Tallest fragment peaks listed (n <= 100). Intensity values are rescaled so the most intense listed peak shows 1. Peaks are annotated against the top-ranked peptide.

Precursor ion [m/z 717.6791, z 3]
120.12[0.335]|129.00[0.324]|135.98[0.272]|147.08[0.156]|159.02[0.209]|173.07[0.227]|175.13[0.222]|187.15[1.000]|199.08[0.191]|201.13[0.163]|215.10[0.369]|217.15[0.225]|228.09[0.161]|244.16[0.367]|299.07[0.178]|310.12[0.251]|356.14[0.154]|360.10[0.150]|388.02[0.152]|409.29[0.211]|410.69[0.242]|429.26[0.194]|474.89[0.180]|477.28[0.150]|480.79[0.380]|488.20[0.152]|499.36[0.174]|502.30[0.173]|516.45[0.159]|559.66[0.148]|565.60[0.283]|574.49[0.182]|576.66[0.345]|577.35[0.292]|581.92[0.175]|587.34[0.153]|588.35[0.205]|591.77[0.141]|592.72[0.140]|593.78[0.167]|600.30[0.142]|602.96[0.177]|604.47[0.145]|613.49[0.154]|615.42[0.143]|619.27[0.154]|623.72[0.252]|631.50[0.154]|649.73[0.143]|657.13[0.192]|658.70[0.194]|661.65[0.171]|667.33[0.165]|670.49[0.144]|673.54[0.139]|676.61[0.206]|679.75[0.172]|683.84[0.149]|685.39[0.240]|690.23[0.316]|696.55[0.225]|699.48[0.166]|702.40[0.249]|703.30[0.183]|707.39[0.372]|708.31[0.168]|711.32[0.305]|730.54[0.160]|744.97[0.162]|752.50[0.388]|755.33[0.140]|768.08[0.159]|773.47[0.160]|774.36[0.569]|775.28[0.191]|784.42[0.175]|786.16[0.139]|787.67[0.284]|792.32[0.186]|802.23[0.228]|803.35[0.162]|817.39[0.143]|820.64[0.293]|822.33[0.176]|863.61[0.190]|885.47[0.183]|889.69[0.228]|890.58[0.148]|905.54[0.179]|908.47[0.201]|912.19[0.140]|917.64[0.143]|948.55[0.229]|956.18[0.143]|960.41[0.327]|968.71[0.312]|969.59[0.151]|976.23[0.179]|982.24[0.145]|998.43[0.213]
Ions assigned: 147.08 = y1 +K, 244.16 = y2 +P, 574.49 = y5 +NDT, 774.36 = y7 +AE, 905.54 = y8 +M, 982.24 = y17^2, 707.39 = b6, 948.55 = b8 +IQ, 588.35 = b10^2 +LN, 135.98 = imm. Y, 708.31 = b6 iso1, 775.28 = y7 iso1
Candidate: MGIQNYIQLNAMAENDTPK
Match confidence: very high
PTMs: none | Monoisotopic mass: 2150.0136 Da | Mass error: +0.9 ppm | Intensity explained: 14% | Backbone bonds with an ion: 9 of 18 | Source protein: Bacterioferritin (bfr, A0ABU5LL74) | Residues: 146-164

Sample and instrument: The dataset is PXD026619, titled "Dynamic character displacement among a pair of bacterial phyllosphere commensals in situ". The study's record names Rhizobium sp. Leaf68 and Sphingomonas sp. Leaf257. Proteins were digested with trypsin. Spectra from Orbitrap Fusion, fragmentation method HCD. Expect fragment mass errors of up to 0.5 m/z.